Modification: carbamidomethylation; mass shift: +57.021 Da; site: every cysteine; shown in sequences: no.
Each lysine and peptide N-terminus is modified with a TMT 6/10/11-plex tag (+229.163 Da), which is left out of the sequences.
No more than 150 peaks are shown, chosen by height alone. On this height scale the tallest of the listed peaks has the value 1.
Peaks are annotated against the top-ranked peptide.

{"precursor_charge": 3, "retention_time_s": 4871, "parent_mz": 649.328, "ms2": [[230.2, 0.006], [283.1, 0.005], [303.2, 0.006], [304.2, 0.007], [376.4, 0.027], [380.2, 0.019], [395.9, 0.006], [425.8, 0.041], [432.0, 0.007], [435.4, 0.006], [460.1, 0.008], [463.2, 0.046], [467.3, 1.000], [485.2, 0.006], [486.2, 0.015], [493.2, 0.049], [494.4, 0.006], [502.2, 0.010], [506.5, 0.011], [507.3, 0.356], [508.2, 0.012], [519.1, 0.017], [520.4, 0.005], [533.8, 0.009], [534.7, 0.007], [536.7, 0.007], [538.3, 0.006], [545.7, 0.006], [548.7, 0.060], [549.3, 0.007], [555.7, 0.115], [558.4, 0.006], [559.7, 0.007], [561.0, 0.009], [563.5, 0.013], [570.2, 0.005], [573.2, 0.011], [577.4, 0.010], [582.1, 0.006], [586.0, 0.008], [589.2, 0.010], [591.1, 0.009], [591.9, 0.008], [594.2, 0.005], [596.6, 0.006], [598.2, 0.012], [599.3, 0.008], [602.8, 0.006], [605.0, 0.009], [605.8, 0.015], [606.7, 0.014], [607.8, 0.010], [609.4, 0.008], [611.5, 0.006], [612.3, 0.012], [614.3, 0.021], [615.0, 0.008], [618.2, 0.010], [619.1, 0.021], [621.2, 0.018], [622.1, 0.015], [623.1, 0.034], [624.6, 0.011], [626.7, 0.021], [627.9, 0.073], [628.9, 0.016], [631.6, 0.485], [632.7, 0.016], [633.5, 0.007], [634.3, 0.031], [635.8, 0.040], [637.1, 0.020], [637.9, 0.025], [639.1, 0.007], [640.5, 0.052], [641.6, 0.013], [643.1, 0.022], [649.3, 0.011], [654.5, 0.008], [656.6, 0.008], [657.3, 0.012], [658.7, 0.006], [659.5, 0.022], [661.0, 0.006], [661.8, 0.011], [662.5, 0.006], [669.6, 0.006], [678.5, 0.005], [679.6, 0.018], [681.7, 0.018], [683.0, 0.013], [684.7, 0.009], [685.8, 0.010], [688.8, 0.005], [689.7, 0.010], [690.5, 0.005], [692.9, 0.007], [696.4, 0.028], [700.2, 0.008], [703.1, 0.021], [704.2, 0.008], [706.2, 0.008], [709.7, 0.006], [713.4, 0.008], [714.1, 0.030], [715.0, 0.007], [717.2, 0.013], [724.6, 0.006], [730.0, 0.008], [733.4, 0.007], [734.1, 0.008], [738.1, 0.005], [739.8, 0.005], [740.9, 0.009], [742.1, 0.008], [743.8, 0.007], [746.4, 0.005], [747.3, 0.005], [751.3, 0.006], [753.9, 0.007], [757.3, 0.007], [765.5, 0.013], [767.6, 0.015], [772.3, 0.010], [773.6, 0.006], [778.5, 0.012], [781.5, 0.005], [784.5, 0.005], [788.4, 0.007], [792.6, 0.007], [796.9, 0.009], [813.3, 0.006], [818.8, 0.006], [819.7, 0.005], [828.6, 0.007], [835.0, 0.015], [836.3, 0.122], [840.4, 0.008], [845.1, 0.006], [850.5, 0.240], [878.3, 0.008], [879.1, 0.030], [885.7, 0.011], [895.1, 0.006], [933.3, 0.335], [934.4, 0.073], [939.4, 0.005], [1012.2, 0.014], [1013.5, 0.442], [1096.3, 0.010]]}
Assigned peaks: 467.3 y8(2+), 507.3 b6(2+), 548.7 y9(2+), 555.7 b7(2+), 836.3 y7, 850.5 b5, 933.3 y8, 934.4 y8 isotope, 1013.5 b6
Proposed peptides:
1) LSLCFYPPGYSEQR: 0.90
Chemical formula: C86[13C]4H133N20[15N]O25S
Backbone bonds with an ion: 3 of 13
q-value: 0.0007
Protein: Guanine nucleotide-binding protein-like 1 (Gnl1, P36916)
Position in protein: 514-527
Protein's organism: Mus musculus
Measured neutral mass: 1944.962 Da
Order taken from the database: L1-F5, P8-R14

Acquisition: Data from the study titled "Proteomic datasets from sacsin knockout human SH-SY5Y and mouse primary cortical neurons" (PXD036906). Organism: Mus musculus. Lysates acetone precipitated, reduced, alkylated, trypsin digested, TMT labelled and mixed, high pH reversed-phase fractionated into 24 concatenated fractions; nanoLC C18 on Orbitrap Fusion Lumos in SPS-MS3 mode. enzyme=trypsin. How were the ions fragmented? By CID. Fragment tolerance: 0.5 m/z.